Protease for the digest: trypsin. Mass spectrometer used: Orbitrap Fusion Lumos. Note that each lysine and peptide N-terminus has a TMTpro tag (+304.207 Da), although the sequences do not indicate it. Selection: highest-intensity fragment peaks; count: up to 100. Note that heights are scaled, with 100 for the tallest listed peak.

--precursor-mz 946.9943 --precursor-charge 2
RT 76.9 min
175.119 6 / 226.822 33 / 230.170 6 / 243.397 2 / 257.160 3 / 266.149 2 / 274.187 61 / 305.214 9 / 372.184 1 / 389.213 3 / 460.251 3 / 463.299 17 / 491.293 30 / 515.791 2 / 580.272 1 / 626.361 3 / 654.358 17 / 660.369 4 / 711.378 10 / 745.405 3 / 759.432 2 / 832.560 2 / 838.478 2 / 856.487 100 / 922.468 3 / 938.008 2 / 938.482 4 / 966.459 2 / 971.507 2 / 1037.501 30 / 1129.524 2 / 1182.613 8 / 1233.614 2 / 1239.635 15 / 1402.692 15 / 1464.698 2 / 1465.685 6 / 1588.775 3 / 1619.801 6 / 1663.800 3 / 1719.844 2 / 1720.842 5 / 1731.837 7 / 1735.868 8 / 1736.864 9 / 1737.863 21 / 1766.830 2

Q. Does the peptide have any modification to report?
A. The answer is no.

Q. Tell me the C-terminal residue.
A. Arginine (R).

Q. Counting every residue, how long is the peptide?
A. A total of 14 residues.

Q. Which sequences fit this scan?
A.
#1 WYGPNDPVSLADVR (confidence 0.99)

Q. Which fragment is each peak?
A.
ion	m/z
y1+	175.119
y2-NH3+	257.160
y2+	274.187
tag ion	305.214
y3-NH3+	372.184
y3+	389.213
y4+	460.251
a1+	463.299
b1+	491.293
a2+	626.361
b2+	654.358
y6+	660.369
b3+	711.378
y7+	759.432
y8-H2O+	838.478
y8+	856.487
b5+	922.468
precursor-NH3++	938.482
y9+	971.507
b6+	1037.501
y11+	1182.613
b8+	1233.614
y12+	1239.635
y13+	1402.692
b12+	1619.801

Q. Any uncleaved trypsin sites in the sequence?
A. Missed sites: 0.

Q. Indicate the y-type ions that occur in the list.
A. y1, y2, y3, y4, y6, y7, y8, y9, y11, y12 and y13.

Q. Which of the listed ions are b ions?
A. b1, b2, b3, b5, b6, b8 and b12.